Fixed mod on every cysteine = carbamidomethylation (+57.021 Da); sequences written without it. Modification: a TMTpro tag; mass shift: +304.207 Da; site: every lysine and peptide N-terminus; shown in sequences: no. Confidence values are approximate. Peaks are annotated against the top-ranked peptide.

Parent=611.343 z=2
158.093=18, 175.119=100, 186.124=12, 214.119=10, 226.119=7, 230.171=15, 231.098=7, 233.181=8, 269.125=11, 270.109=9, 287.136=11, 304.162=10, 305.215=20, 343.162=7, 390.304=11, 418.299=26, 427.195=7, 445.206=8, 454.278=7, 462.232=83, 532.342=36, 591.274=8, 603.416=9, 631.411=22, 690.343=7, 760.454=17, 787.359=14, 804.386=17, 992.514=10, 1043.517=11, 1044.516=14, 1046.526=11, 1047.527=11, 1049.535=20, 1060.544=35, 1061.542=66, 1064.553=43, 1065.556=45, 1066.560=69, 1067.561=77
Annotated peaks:
y1 175.119
y4 462.232
b2 532.342
b1 418.299
b3 631.411
intact tag 305.215
y1-NH3 158.093
b4 760.454
y7 804.386
y7-NH3 787.359
internal NV-CO 186.124
a1 390.304
y2-NH3 287.136
internal NV 214.119
y2 304.162
a3 603.416
y4-NH3 445.206
y5 591.274
internal TE 231.098
y6 690.343
internal NVE 343.162
Ranked matches: {"LNVEGTER": 0.99}
Molecular formula: C45[13C]7H89N13[15N]2O18 | Explained intensity: 49% | Cleavages seen: 6 of 7 | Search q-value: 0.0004 | Protein: ADAM metallopeptidase domain 11 (Adam11, D4A6U1) | Protein positions: 536-543 | Taxon: Rattus norvegicus

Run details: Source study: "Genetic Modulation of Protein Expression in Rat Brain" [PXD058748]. The sample originates from Rattus norvegicus. Sample details: material: whole brain. The peptides come from proteins digested with trypsin. Instrument: Orbitrap Fusion; fragmentation: HCD.